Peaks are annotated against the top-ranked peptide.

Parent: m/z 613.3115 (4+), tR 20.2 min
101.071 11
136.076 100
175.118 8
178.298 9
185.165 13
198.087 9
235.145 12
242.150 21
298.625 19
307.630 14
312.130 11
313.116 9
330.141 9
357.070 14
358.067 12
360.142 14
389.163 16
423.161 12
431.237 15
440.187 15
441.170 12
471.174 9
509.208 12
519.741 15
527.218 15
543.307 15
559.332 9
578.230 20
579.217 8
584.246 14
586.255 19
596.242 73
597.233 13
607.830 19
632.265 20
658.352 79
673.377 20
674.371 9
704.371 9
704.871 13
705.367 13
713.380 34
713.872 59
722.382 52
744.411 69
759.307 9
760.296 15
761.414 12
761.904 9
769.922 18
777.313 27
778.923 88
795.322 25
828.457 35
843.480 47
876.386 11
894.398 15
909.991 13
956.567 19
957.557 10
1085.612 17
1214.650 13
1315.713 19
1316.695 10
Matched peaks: 175.118: y1 | 431.237: y3 | 559.332: y4 | 673.377: y5 | 744.411: y6 | 843.480: y7 | 956.567: y8 | 1085.612: y9 | 543.307: y9(2+) | 1214.650: y10 | 607.830: y10(2+) | 658.352: y11(2+) | 722.382: y12(2+) | 778.923: y13(2+) | 828.457: y14(2+) | 909.991: y15(2+) | 330.141: b4 | 632.265: b7 | 795.322: b8 | 894.398: b9 | 713.380: y12-18(2+) | 713.872: y12-17(2+) | 769.922: y13-18(2+) | 312.130: b4-18 | 313.116: b4-17 | 440.187: b5-18 | 441.170: b5-17 | 527.218: b6-18 | 777.313: b8-18 | 876.386: b9-18 | 101.071: a1 | 242.150: internal-LQ | 360.142: internal-TEE | 136.076: immonium Y
Proposed sequence: QGGSQSSYVLQTEELVANKQQR
Posterior probability: 99%
Formula: C102H168N32O38 | Monoisotopic mass: 2449.2197 Da | Explained intensity: 68% | Bond coverage: 15 of 21

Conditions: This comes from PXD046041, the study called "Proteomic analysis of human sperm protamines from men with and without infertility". This one is from Homo sapiens. Proteolysis: trypsin. Note that the instrument was Orbitrap Fusion Lumos.